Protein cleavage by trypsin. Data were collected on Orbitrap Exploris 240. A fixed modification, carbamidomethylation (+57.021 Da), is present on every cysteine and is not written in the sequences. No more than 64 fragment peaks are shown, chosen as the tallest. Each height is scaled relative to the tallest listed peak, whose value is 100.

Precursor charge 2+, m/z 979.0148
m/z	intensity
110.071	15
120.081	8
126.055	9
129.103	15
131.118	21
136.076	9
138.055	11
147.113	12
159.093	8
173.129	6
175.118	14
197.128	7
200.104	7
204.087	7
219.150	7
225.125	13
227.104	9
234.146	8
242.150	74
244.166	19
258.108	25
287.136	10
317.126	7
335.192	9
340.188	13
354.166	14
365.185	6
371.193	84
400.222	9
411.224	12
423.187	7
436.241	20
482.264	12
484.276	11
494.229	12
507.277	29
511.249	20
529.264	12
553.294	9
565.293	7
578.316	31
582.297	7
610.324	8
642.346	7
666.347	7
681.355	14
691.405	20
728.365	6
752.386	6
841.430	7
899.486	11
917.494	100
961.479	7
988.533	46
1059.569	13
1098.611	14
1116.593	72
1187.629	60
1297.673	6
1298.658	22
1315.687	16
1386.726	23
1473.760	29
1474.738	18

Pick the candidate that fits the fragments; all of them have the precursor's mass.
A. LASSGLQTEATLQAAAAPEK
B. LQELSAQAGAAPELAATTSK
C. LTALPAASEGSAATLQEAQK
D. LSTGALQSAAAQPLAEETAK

B fits best.

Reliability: high, 99%
Peak identities:
129.103,y1-H2O
147.113,y1
200.104,int. AQ
225.125,b2-NH3
227.104,int. PE
234.146,y2
242.150,b2
258.108,int. QE
287.136,int. SAQ
335.192,y3
340.188,int. PEL
354.166,b3-NH3
371.193,b3
400.222,int. LSAQ
411.224,int. APEL
436.241,y4
482.264,int. PELAA
484.276,b4
507.277,y5
553.294,b5-H2O
578.316,y6
642.346,b6
691.405,y7
899.486,y9-H2O
917.494,y9
988.533,y10
1059.569,y11
1116.593,y12
1187.629,y13
1297.673,y14-H2O
1298.658,y14-NH3
1315.687,y14
1386.726,y15
1473.760,y16